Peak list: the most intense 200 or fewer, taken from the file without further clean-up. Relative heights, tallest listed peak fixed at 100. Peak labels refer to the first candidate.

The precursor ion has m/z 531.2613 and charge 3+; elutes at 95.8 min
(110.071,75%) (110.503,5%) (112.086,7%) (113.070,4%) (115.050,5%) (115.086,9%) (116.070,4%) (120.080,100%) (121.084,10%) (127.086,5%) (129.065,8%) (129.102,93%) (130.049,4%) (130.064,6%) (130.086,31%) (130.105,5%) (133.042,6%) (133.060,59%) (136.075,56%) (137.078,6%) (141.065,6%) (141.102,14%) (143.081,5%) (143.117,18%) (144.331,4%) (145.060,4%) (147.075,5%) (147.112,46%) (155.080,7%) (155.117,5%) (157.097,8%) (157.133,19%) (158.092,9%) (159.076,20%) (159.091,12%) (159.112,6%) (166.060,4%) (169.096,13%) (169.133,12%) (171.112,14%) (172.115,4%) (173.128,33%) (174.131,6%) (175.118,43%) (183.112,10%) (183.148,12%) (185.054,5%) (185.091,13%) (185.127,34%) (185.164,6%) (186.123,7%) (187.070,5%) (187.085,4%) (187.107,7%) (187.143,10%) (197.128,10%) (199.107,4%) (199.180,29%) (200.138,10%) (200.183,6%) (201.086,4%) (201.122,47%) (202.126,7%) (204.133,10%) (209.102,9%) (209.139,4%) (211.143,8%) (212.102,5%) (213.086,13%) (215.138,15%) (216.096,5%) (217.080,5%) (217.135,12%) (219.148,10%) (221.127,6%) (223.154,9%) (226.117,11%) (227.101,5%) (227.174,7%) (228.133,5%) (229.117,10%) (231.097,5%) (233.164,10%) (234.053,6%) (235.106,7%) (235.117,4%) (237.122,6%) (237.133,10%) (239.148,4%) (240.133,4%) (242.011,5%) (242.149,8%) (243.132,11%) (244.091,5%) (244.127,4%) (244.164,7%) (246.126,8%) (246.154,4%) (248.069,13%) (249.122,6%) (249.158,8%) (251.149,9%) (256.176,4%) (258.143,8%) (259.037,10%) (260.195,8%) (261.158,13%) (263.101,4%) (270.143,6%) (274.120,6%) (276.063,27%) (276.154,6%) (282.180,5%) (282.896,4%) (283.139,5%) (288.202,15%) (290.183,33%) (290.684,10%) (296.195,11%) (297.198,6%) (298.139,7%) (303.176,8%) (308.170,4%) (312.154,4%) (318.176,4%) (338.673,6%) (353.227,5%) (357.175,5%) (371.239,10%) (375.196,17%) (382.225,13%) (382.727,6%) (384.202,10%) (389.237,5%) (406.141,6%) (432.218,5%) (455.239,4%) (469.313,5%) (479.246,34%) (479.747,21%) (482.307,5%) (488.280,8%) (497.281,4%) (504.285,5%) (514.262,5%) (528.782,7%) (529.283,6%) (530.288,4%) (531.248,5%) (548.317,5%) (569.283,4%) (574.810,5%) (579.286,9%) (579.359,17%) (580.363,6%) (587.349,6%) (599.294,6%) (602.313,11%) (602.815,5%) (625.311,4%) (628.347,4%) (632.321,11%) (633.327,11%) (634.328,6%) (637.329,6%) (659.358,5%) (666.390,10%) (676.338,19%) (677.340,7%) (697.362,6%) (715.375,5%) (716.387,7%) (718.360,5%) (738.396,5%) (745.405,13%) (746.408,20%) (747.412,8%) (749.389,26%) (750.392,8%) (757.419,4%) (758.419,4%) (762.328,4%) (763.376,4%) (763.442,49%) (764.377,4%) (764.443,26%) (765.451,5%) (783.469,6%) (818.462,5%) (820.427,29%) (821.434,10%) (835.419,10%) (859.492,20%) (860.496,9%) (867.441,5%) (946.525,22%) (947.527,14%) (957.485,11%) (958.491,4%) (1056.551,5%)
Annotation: 120.080 (imm F), 129.102 (y1-H2O), 110.071 (imm H), 147.112 (y1), 479.246 (y10++), 130.086 (y1-NH3), 820.427 (y9), 276.063 (b2), 749.389 (y8), 479.747 (y10++ iso1), 375.196 (y4), 248.069 (a2), 957.485 (y10), 602.313 (y12++), 121.084 (imm F iso1), 821.434 (y9 iso1), 384.202 (FVH internal), 750.392 (y8 iso1), 488.280 (y5), 528.782 (y11++), 133.042 (imm C(cam)), 529.283 (y11++ iso1), 602.815 (y12++ iso1), 1056.551 (y11), 228.133 (IGG internal), 958.491 (y10 iso1), 497.281 (IFVH internal), 318.176 (y3), 244.127 (y2-NH3), 308.170 (VHA internal), 455.239 (FVHA internal)
Proposed sequence: DC(+57.02)IFVHAGGFIGGNK - 0.99
Modifications: carbamidomethylation on C2
Chemical formula: C71H106N20O20S
Source protein: Myg1 exonuclease (MYG1, A0A671Y9K1)
Position in protein: 360-374
Species: Sparus aurata
Order not fixed by the main ion series: D1-C2, G8-F10, G13-N14

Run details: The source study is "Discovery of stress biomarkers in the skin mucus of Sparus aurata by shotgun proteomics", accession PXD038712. Species of origin: Sparus aurata. Sample details: material: skin mucus; treatment: hypoxia. Cleavage enzyme: trypsin. These spectra were measured on Q Exactive.